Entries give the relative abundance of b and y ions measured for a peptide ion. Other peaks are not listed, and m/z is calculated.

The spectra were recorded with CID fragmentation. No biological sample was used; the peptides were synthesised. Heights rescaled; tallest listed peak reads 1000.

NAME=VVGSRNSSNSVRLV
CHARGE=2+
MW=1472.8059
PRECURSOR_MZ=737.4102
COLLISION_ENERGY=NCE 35
         m/z    rel. int.   Annotation
     231.170            8           y2
     256.166            7           b3
     343.198            7           b4
     387.271           41           y3
     394.206            1         b8²⁺
     431.243            3         y8²⁺
     451.228            2         b9²⁺
     486.340           51           y4
     488.265            3         y9²⁺
     494.744           12        b10²⁺
     499.299           56           b5
     544.278            5        b11²⁺
     566.315           18        y10²⁺
     573.372           59           y5
     609.831           11        y11²⁺
     613.342           92           b6
     622.329          528        b12²⁺
     638.342           44        y12²⁺
     678.871          173        b13²⁺
     687.876         1000        y13²⁺
     700.374           18           b7
     774.447           54           y7
     787.406           23           b8
     861.479           92           y8
     901.449           57           b9
     975.522          154           y9
     988.481           60          b10
    1087.549           97          b11
    1218.655            1          y11
    1243.650            1          b12
    1275.676            3          y12
    1374.745            1          y13

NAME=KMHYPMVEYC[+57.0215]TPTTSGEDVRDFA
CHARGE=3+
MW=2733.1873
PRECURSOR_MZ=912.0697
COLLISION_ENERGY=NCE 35
         m/z    rel. int.   Annotation
     254.629            6         y4²⁺
     260.143           20           b2
     304.164           42         y5²⁺
     329.163           38         b5²⁺
     352.150           76           y3
     397.202          116           b3
     426.198          117         y7²⁺
     444.217          216         b7²⁺
     498.225          129         y9²⁺
     508.251          404           y4
     508.738          404         b8²⁺
     560.265          295           b4
     590.270          199         b9²⁺
     599.273           53        y11²⁺
     607.320          722           y5
     647.799          756        y12²⁺
     657.318          242           b5
     670.285          422        b10²⁺
     698.323          521        y13²⁺
     720.809          565        b11²⁺
     722.347          540           y6
     769.335          429        b12²⁺
     778.338          243        y14²⁺
     788.358          275           b6
     819.859          712        b13²⁺
     851.389          658           y7
     859.870          442        y15²⁺
     870.383          814        b14²⁺
     887.427          281           b7
     924.391          116        y16²⁺
     942.410          107        b16²⁺
     995.443          560           y9
    1016.469          399           b8
    1039.446          134        y18²⁺
    1064.445          689        b18²⁺
    1087.972          320        y19²⁺
    1096.491          524          y10
    1113.979          517        b19²⁺
    1169.504          235        y20²⁺
    1179.533          328           b9
    1192.029          195        b20²⁺
    1197.538          197          y11
    1238.033          253        y21²⁺
    1249.543          234        b21²⁺
    1294.591         1000          y12
    1303.553          147        y22²⁺
    1339.563          152          b10
    1395.639          247          y13
    1440.611          353          b11
    1537.664            6          b12
    1555.669           47          y14
    1638.711           17          b13
    1718.733            7          y15
    1847.775            7          y16

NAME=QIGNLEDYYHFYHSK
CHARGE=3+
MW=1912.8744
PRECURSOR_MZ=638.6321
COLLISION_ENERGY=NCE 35
         m/z    rel. int.   Annotation
     186.106            2         y3²⁺
     234.145           48           y2
     242.150           52           b2
     299.171           21           b3
     341.171           11         y5²⁺
     371.204           37           y3
     409.701          101         y6²⁺
     413.214            9           b4
     491.233           83         y7²⁺
     526.298           41           b5
     534.267           74           y4
     572.764          229         y8²⁺
     617.280           75        b10²⁺
     630.278          807         y9²⁺
     655.341           49           b6
     681.336          142           y5
     690.815           31        b11²⁺
     694.799          974        y10²⁺
     751.341          550        y11²⁺
     770.368           23           b7
     772.346           19        b12²⁺
     808.362           90        y12²⁺
     818.394          128           y6
     836.873         1000        y13²⁺
     840.876           52        b13²⁺
     884.392          225        b14²⁺
     893.415           59        y14²⁺
     933.431            3           b8
     981.458           18           y7
    1144.521            6           y8
    1259.548           11           y9

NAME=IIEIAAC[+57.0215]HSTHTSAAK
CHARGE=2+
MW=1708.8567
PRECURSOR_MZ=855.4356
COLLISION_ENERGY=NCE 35
         m/z    rel. int.   Annotation
     289.187           48           y3
     356.218          304           b3
     376.219          147           y4
     454.737           20         b8²⁺
     469.302          113           b4
     470.236           92         y9²⁺
     477.267          204           y5
     498.253          191         b9²⁺
     540.339          119           b5
     550.251           94        y10²⁺
     585.770          143        y11²⁺
     611.376          177           b6
     614.326          239           y6
     617.306          180        b11²⁺
     621.288          380        y12²⁺
     667.830          125        b12²⁺
     677.830          594        y13²⁺
     711.346          267        b13²⁺
     715.373          295           y7
     742.352          975        y14²⁺
     746.864          694        b14²⁺
     771.407          155           b7
     782.383         1000        b15²⁺
     798.894          197        y15²⁺
     802.405          704           y8
     908.466          276           b8
     939.464          844           y9
     995.498          176           b9
    1096.546          203          b10
    1099.495          862          y10
    1170.532          951          y11
    1233.604          214          b11
    1241.569          902          y12
    1334.652          144          b12
    1354.653          149          y13
    1421.684           71          b13
    1483.696          175          y14
    1492.721          105          b14
    1563.758           78          b15

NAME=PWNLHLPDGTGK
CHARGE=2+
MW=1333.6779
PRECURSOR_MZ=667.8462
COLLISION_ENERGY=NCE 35
         m/z    rel. int.   Annotation
     204.134           34           y2
     284.139          174           b2
     305.182           19           y3
     344.187           68         y7²⁺
     362.203          370           y4
     381.208           11         b6²⁺
     398.182          348           b3
     412.717           60         y8²⁺
     469.259           39         y9²⁺
     477.230           53           y5
     487.248           24         b8²⁺
     511.266          204           b4
     526.280          146        y10²⁺
     566.283          276        b10²⁺
     574.283         1000           y6
     594.793           88        b11²⁺
     619.320          260        y11²⁺
     648.325          395           b5
     687.367          514           y7
     761.409          924           b6
     824.426          716           y8
     858.462           29           b7
     937.510          205           y9
     973.489          427           b8
    1030.510           23           b9
    1051.553          390          y10
    1131.558           75          b10
    1188.580           99          b11
    1237.632           26          y11